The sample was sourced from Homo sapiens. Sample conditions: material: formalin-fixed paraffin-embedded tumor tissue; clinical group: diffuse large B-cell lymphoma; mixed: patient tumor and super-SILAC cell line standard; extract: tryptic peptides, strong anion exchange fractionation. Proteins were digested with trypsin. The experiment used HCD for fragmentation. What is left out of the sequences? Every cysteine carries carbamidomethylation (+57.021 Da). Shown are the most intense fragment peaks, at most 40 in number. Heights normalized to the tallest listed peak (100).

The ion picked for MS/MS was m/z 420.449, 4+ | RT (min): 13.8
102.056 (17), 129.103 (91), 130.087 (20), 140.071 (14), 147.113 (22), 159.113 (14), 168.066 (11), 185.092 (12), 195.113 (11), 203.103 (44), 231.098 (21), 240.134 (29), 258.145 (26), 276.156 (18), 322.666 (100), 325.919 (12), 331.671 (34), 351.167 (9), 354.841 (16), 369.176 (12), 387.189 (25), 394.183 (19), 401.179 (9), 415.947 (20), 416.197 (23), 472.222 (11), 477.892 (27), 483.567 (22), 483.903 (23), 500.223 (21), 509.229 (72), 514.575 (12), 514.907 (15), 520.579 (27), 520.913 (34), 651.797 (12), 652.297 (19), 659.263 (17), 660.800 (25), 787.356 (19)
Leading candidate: TEKEEERDEKEEK (prob. 0.99)
Modifications: none | Formula: C67H111N19O31 | Backbone bonds with an ion: 7 of 12 | Protein: DNA (cytosine-5)-methyltransferase 1 (DNMT1, P26358) | Position in protein: 231-243 | Protein's organism: Homo sapiens | Observed mass: 1677.767 Da | Order not shown by the fragments: T1-E2, E6-D8, E9-K10
Identified fragments: 322.67 = y5-H2O(2+), 129.10 = y1-H2O, 509.23 = b8(2+), 203.10 = y3(2+), 331.67 = y5(2+), 258.15 = y2-H2O, 660.80 = y10(2+), 387.19 = y3-H2O, 483.90 = y11(3+) 13C, 416.20 = precursor-NH3(4+), 147.11 = y1, 483.57 = y11(3+), 500.22 = b8-H2O(2+), 231.10 = b2, 130.09 = y1-NH3, 415.95 = precursor-H2O(4+), 276.16 = y2, 102.06 = imm. E, 354.84 = y8(3+), 651.80 = y10-H2O(2+), 401.18 = internal ERD